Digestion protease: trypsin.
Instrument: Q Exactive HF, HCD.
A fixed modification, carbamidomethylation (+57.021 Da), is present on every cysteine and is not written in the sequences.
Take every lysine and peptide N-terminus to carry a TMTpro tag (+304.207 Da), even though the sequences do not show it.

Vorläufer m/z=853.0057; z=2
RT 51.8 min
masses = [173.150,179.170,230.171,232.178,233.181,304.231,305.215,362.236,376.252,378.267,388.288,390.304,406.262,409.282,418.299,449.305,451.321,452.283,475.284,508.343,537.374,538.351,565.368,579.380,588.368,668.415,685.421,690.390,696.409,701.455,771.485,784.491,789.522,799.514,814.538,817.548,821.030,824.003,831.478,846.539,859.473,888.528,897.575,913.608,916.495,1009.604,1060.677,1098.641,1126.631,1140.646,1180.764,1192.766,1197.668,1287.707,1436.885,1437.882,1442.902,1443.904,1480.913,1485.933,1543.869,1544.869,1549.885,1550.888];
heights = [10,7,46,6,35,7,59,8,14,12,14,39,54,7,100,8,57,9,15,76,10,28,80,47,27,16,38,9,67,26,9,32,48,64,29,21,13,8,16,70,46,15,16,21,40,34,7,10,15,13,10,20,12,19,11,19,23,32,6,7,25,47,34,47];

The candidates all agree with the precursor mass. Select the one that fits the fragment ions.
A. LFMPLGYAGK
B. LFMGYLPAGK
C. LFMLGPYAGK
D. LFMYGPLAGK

D (LFMYGPLAGK). b and y ions matched: 11 for A, 13 for B, 11 for C and 15 for D.

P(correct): 99%
What each peak is:
305.215 → tag ion
390.304 → a1
418.299 → b1
451.321 → y1
508.343 → y2
537.374 → a2
565.368 → b2
579.380 → y3
668.415 → a3
696.409 → b3
789.522 → y5
831.478 → a4
846.539 → y6
859.473 → b4
916.495 → b5
1009.604 → y7
1098.641 → a7
1126.631 → b7
1140.646 → y8
1197.668 → b8
1287.707 → y9